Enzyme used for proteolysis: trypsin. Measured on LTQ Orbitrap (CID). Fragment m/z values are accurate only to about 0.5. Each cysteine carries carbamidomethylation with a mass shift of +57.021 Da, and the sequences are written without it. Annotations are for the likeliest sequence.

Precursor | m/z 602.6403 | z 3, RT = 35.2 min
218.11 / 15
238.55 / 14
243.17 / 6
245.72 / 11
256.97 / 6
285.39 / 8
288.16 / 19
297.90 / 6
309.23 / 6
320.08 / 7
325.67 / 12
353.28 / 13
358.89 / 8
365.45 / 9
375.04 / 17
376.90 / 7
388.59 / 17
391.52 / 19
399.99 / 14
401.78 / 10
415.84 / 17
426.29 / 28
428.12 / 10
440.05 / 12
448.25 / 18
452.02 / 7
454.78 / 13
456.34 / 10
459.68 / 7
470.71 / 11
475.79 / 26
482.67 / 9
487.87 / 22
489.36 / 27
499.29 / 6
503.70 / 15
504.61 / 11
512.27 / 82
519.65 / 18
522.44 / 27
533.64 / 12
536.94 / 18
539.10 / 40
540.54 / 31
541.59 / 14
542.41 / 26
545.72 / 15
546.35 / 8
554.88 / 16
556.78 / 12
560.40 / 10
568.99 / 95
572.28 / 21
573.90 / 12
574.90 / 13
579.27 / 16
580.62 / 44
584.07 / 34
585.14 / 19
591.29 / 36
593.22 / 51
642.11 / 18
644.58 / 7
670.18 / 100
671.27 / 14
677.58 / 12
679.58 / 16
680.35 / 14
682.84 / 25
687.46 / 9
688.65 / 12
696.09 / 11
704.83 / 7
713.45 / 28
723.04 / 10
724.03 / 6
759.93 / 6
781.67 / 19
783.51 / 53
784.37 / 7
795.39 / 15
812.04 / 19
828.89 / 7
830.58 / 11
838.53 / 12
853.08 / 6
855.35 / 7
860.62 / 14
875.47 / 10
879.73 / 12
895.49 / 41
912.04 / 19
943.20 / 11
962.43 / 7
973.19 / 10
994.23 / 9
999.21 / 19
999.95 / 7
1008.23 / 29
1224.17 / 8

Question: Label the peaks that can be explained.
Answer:
- y6, 670.18
- b10^2, 568.99
- b9^2, 512.27
- y7, 783.51
- b8, 895.49
- y13^2 or b13^2, 713.45
- b7^2, 391.52
- b8^2, 448.25
- y2, 218.11
- y6 M+1, 671.27
- a3, 353.28
- b15^2 or y15-18^2, 830.58
- y8^2, 456.34
- y7 M+1, 784.37

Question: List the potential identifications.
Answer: {"KDHAPTMNQLFAAYAK": "firm, 99%"}

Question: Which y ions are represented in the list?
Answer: y2, y6, y7 and y8.

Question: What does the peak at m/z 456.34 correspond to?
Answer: The signal at m/z 456.34 is annotated y8^2: the last 8 residues (QLFAAYAK), charge 2+.